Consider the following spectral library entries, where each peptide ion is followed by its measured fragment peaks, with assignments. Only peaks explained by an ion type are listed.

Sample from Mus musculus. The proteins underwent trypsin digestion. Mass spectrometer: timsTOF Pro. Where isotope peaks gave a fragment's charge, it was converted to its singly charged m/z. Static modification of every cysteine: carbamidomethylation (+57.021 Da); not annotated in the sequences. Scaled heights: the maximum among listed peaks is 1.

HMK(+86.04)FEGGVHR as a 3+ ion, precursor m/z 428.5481
• 241.113  0.02 "a2"
• 269.106  0.05 "b2"
• 312.179  0.13 "y2"
• 380.179  0.03 "b5(2+)"
• 465.226  0.06 "b3-H2O"
• 468.265  0.07 "y4"
• 483.236  0.12 "b3"
• 525.290  0.24 "y5"
• 573.786  0.08 "y9(2+)"
• 636.316  0.10 "y6-H2O"
• 654.328  0.04 "y6"
• 741.333  0.02 "b5-H2O"
• 801.406  0.03 "y7"
• 816.366  0.04 "b6"
• 873.382  0.06 "b7"
• 1283.626  1.00 "prec"
Confidence: 0.90

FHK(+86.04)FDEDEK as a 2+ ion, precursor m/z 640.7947
• 276.156  0.01 "y2"
• 285.136  0.02 "b2"
• 499.269  0.02 "b3"
• 761.359  0.01 "b5"
• 782.316  0.02 "y6"
• 996.455  0.08 "y7"
• 1005.440  0.02 "b7"
• 1133.512  0.04 "y8"
• 1280.581  1.00 "prec"
Confidence: 0.90

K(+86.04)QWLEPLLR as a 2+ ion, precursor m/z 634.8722
• 343.200  0.08 "b2"
• 463.786  0.01 "y7(2+)"
• 498.339  0.09 "y4"
• 627.382  0.06 "y5"
• 642.361  0.07 "b4"
• 740.473  0.09 "y6"
• 771.417  0.03 "b5"
• 926.549  0.15 "y7"
• 1036.605  0.02 "y8-H2O"
• 1054.617  0.04 "y8"
• 1268.740  1.00 "prec"
Confidence: 0.90